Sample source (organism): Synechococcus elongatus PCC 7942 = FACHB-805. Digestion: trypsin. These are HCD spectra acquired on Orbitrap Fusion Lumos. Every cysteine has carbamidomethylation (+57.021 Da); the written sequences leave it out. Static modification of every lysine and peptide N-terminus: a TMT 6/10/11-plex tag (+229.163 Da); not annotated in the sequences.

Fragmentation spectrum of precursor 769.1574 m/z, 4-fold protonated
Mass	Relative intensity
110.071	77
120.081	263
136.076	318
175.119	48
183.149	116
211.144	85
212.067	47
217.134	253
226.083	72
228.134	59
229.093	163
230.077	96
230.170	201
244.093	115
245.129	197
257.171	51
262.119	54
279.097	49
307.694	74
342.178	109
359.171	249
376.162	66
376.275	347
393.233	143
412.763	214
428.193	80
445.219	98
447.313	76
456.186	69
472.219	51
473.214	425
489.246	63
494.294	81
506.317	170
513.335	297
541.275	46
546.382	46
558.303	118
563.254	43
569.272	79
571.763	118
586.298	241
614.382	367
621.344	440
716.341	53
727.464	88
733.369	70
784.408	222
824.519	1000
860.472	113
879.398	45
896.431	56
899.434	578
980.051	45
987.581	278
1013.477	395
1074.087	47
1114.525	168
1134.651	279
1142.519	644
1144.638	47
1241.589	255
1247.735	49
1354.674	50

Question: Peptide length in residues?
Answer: A total of 21 residues.

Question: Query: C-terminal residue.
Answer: K, lysine.

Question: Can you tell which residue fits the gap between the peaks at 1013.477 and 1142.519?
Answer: Between the peaks lies a gap of 129.042, matching glutamate (E), for which the residue mass is 129.043.

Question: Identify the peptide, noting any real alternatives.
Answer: YIDYDNEVIPFNNIFYPITHK - 0.99

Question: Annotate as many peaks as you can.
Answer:
y5	824.519
b7	1142.519
b5	899.434
b3	621.344
internal PFNN	473.214
b6	1013.477
y3	614.382
y1	376.275
Y immonium	136.076
y2	513.335
y7	1134.651
y6	987.581
F immonium	120.081
b8	1241.589
internal PF-28	217.134
internal PFN	359.171
internal PFNNI	586.298
b4	784.408
y5^2	412.763
intact tag	230.170
internal PF	245.129
b2	506.317
a7	1114.525
internal NN	229.093
b1	393.233
internal IP-28	183.149
internal NE	244.093
y12^2	860.472
internal NNI	342.178
internal DN	230.077
y4	727.464
internal IP	211.144
y6^2	494.294
H immonium	110.071
y3^2	307.694
internal NE-18	226.083
internal PFNNIF	733.369
internal FNN	376.162
internal FNNI	489.246
internal NI	228.134
internal FN	262.119
y2^2	257.171
b9	1354.674
y8	1247.735
internal DY	279.097

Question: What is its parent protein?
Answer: DUF2971 domain-containing protein (Synpcc7942_0761, Q31Q76), residues 141 to 161.